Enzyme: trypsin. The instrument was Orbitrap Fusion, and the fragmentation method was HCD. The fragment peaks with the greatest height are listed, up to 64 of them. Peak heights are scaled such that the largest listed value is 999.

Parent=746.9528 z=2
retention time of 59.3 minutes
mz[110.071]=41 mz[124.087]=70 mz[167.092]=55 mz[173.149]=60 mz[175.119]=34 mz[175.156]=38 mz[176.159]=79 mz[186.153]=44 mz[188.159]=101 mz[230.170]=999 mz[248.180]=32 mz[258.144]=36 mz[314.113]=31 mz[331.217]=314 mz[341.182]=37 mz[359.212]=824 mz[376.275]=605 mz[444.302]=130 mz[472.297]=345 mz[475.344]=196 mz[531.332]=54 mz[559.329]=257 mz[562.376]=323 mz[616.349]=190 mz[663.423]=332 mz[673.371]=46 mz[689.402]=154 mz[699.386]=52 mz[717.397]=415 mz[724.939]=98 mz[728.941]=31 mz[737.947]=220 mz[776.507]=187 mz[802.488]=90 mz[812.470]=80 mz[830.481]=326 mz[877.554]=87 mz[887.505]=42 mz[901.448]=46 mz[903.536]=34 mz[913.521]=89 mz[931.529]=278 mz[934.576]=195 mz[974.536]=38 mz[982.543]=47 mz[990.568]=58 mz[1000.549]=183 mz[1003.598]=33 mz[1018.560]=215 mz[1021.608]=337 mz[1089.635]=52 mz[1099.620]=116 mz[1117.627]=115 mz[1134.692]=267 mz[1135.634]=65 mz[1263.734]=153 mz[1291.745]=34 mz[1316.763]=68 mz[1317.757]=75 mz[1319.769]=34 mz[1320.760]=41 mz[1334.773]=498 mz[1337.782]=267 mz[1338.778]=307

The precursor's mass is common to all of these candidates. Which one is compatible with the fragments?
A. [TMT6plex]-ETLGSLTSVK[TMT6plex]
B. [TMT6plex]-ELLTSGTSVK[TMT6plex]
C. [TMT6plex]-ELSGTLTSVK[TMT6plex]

Best fit: C
The matched b and y ions number 12 for A, 12 for B and 18 for C.

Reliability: 0.99
Peak identities:
- 230.170: intact tag
- 258.144: internal LSG
- 331.217: a1
- 359.212: b1
- 376.275: y1
- 444.302: a2
- 472.297: b2
- 475.344: y2
- 531.332: a3
- 559.329: b3
- 562.376: y3
- 616.349: b4
- 663.423: y4
- 689.402: a5
- 699.386: b5-H2O
- 717.397: b5
- 737.947: parent-H2O^2
- 776.507: y5
- 802.488: a6
- 812.470: b6-H2O
- 830.481: b6
- 877.554: y6
- 903.536: a7
- 913.521: b7-H2O
- 931.529: b7
- 934.576: y7
- 990.568: a8
- 1000.549: b8-H2O
- 1003.598: y8-H2O
- 1018.560: b8
- 1021.608: y8
- 1089.635: a9
- 1099.620: b9-H2O
- 1117.627: b9
- 1134.692: y9